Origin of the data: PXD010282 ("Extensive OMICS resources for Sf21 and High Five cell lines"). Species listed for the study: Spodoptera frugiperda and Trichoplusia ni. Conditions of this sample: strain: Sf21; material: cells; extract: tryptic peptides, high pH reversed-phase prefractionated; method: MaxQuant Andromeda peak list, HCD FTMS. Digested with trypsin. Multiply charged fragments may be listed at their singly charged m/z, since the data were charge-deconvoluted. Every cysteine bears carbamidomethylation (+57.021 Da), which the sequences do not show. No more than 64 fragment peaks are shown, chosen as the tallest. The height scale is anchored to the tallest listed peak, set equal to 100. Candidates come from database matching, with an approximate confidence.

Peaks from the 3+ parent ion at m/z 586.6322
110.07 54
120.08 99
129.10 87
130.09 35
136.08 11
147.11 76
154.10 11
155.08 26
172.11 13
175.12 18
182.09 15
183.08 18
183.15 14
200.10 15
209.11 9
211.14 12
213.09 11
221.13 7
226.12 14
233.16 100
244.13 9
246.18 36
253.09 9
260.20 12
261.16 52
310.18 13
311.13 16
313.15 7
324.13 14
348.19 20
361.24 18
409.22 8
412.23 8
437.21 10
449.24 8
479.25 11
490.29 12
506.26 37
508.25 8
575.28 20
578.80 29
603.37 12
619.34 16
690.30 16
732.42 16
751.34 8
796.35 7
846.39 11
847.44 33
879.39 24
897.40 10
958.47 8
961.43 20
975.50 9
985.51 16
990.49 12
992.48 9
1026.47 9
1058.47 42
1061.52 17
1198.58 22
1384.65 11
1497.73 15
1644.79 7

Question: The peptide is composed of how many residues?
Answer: 16 amino acid residues.

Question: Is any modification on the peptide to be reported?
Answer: No modifications to list.

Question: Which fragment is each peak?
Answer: H immonium 110.07 | F immonium 120.08 | y1-H2O 129.10 | y1-NH3 130.09 | y1 147.11 | a2 233.16 | y2-NH3 244.13 | b2 261.16 | y6²⁺ 310.18 | internal-GEH 324.13 | y3 348.19 | internal-LGEH 437.21 | y4 449.24 | y5 506.26 | y6 619.34 | y9 990.49 | y10 1061.52 | y11 1198.58 | y13 1384.65 | b14 1497.73 | y15 1644.79

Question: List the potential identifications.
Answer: IFLGEHANEQIGTSNK
ID confidence: 99%

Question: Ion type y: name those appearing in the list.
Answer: y1, y3, y4, y5, y6, y9, y10, y11, y13 and y15.

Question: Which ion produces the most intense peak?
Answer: m/z: 233.16 | Ion: a2 | Description: the first 2 residues (IF), charge 1+, minus CO

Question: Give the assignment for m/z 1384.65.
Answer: Peak m/z 1384.65 -> y13: the last 13 residues (GEHANEQIGTSNK), charge 1+.

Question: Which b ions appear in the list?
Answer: b2 and b14.